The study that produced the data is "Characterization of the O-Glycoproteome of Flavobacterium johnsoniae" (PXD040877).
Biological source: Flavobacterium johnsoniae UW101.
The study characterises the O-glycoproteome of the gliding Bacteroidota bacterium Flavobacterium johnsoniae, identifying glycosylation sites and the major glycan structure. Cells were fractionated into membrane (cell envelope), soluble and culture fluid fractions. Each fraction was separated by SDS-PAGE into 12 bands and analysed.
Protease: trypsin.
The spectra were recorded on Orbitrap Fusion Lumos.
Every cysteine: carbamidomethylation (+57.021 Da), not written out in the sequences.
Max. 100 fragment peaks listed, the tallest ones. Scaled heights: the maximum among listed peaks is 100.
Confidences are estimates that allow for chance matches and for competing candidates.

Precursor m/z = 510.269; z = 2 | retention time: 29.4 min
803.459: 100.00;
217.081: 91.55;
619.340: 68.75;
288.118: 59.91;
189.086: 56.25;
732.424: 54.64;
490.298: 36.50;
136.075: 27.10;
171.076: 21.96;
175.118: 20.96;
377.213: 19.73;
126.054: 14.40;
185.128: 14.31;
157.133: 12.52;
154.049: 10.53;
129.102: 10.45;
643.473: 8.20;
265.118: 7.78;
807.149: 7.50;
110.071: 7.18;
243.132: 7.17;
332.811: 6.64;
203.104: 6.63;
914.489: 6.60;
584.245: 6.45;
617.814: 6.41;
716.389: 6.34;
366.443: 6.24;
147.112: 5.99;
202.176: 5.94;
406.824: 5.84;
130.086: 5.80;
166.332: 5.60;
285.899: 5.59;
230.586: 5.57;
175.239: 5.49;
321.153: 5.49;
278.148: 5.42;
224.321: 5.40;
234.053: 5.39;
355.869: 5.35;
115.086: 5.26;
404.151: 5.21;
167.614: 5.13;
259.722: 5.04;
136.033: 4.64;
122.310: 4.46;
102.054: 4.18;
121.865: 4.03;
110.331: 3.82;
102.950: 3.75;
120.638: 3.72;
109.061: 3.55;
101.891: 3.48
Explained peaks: 175.118: y_1, 377.213: y_3, 490.298: y_4, 619.340: y_5, 732.424: y_6, 803.459: y_7, 217.081: b_2, 288.118: b_3, 914.489: y_8-H2O, 189.086: a_2, 157.133: internal AL-CO, 185.128: internal AL, 203.104: internal TT, 243.132: internal LE, 102.054: immonium E
Call: SEALELTTR - 99%
Monoisotopic mass: 1018.5295 Da
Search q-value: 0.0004
Source protein: histidine kinase (Fjoh_3354, A5FEK4)
Protein positions: 509-517
Organism: Flavobacterium johnsoniae
Neutral mass: 1018.523 Da
Order not fixed by the main ion series: S1-E2